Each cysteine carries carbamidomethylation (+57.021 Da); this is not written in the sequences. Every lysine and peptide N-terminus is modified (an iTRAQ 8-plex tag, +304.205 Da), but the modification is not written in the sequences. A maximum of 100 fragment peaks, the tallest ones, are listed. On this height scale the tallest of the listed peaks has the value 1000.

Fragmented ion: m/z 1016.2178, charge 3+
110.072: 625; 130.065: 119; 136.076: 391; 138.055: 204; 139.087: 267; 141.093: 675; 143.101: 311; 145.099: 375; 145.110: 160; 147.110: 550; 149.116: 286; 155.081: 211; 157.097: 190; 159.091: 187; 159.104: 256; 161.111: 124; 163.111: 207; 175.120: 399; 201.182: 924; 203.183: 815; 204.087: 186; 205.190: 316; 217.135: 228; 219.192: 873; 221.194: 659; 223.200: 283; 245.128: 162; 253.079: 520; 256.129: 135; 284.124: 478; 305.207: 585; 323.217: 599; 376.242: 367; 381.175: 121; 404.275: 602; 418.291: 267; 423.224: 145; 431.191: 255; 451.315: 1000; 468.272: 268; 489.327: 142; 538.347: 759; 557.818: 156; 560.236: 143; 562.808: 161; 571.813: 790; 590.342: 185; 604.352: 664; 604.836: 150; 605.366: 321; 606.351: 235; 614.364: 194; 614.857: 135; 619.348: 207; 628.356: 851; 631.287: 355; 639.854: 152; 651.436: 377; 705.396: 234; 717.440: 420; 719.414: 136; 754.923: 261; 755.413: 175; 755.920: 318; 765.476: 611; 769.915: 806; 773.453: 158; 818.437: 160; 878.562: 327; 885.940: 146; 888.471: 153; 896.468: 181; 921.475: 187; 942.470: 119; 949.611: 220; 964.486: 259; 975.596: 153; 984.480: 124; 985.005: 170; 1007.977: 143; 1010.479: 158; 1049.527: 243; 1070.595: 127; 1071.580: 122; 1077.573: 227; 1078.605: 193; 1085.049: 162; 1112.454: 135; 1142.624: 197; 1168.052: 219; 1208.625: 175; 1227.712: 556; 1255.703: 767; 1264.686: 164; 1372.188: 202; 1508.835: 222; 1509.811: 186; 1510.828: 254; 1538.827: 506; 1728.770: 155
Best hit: GSRPAPGGGTLPGEPFGEEALNLSK (prob. 99%)
Matched intensity: 39%; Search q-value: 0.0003; From protein: Staphylococcal nuclease domain-containing protein 1 (C7M84_008091, A0A423TAD8); Taxon: Penaeus vannamei; Stretches of unproven order: G1-R3, P4-A5, P6-T10, P12-G13
Peak identities: y1 451.315, y2 538.347, y3 651.436, y4 765.476, y5 878.562, y6 949.611, y8(2+) 604.352, y9 1264.686, y11 1508.835, y11(2+) 754.923, y14(2+) 896.468, b3 605.366, b5 773.453, b10 1142.624, b10(2+) 571.813, b11 1255.703, b11(2+) 628.356, b13(2+) 705.396, b14 1538.827, b14(2+) 769.915, b15(2+) 818.437, b18(2+) 985.005, b19(2+) 1049.527, b20(2+) 1085.049, b10-H2O(2+) 562.808, b11-H2O(2+) 619.348, a11 1227.712, a14 1510.828, int. PGE 284.124, int. PGEP 381.175, int. GEPF 431.191, int. PFGEE 560.236

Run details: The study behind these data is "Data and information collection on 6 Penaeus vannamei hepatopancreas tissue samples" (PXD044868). Species of origin: Penaeus vannamei. Conditions of this sample: material: hepatopancreas; treatment: white spot syndrome virus infection; time: 12 h post infection. Proteins were digested with trypsin. The mass spectrometer was Q Exactive HF.